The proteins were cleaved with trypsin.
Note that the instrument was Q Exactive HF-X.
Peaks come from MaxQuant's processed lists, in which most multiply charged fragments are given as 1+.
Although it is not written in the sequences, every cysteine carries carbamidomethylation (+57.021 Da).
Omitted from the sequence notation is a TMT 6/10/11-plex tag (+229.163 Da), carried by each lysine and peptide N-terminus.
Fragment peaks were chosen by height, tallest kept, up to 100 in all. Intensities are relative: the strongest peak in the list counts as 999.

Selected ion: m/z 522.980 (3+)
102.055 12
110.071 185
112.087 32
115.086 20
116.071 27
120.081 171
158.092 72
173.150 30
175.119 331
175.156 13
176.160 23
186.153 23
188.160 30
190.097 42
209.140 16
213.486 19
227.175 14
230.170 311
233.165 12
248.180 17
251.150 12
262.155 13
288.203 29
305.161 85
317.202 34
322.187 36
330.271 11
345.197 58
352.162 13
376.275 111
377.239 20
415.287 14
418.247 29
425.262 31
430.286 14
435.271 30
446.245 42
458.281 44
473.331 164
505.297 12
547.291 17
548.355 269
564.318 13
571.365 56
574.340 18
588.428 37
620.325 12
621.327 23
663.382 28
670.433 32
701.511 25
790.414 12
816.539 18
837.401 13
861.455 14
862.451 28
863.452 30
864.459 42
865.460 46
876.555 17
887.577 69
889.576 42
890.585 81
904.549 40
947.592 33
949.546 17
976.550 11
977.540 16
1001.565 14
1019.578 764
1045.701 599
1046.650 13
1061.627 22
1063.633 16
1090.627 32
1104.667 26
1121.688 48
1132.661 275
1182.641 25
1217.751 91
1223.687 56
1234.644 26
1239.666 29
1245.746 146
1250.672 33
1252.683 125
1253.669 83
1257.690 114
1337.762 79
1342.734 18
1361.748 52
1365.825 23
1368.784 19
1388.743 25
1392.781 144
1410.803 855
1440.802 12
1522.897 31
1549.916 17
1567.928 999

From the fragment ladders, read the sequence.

A precursor at m/z 522.980 with charge 3+ means a neutral mass of 1565.918 Da.

The y series goes from the C-terminus, and its starting value is water plus a proton (19.018):
y1 175.119: +156.101 = R
y2 322.187: +147.068 = F
y3 435.271: +113.084 = L/I
y4 548.355: +113.084 = L/I
y5 663.382: +115.027 = D
y7 1121.688: +458.306 = a gap that may be K(+229.16) + T (this step gives no order)
How far from the last y ion to MH+? 445.24 = a gap that may be D + T, or E + S, after taking off the terminal +229.16 (this step gives no order)

Reading the b ions from the N-terminus, with a proton (1.007) as the start:
b1 317.202: +316.195 = S with the terminal +229.16
b2 446.245: +129.043 = E
b3 547.291: +101.046 = T
b4 904.549: +357.258 = K(+229.16)
b5 1019.578: +115.029 = D
b6 1132.661: +113.083 = L/I
b7 1245.746: +113.085 = L/I
From the last b ion to the whole peptide (MH+ - H2O): 303.17 = a gap that may be F + R (this step gives no order)

The matching sequence is SETKDLLFR, which has a calculated mass of 1565.918 Da. The mass differences alone cannot distinguish L from I.

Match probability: 99%
Peak identities: 175.119: y1, 322.187: y2, 435.271: y3, 548.355: y4, 663.382: y5, 1121.688: y7, 317.202: b1, 446.245: b2, 547.291: b3, 904.549: b4, 1019.578: b5, 1132.661: b6, 1245.746: b7, 158.092: y1-NH3, 305.161: y2-NH3, 1104.667: y7-NH3, 1001.565: b5-H2O, 418.247: a2, 876.555: a4, 1217.751: a7, 574.340: internal-TKD, 102.055: E immonium, 112.087: R-NH3 immonium, 120.081: F immonium, 230.170: cleaved tag